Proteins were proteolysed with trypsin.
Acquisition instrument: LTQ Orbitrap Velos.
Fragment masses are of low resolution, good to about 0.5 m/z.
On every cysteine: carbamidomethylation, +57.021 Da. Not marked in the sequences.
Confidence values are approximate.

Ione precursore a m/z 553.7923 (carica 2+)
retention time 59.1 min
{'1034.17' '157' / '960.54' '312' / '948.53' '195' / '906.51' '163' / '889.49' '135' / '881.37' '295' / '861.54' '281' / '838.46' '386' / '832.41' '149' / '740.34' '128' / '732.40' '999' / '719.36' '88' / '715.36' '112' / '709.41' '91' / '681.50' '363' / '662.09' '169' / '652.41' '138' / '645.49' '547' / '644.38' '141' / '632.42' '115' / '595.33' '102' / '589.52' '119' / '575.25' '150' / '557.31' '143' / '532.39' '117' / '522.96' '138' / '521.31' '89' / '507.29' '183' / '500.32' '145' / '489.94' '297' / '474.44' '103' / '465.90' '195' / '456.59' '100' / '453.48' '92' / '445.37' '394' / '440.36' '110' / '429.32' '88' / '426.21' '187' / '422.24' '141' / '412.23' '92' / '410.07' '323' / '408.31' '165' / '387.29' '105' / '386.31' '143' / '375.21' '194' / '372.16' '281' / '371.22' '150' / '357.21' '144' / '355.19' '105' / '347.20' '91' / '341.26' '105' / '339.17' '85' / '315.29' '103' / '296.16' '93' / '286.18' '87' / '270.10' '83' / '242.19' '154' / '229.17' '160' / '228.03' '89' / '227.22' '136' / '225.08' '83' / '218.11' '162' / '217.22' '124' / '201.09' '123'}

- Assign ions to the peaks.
  445.37: y4
532.39: y5
645.49: y6
732.40: y7
861.54: y8
948.53: y9
375.21: b4
575.25: b6
889.49: b9
960.54: b10
357.21: b4-H2O
557.31: b6-H2O
644.38: b7-H2O
347.20: a4
218.11: y2 or a3

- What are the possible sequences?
  GTSESISNLAK
Confidence in the match: near certain

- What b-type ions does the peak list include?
  b4, b6, b9 and b10.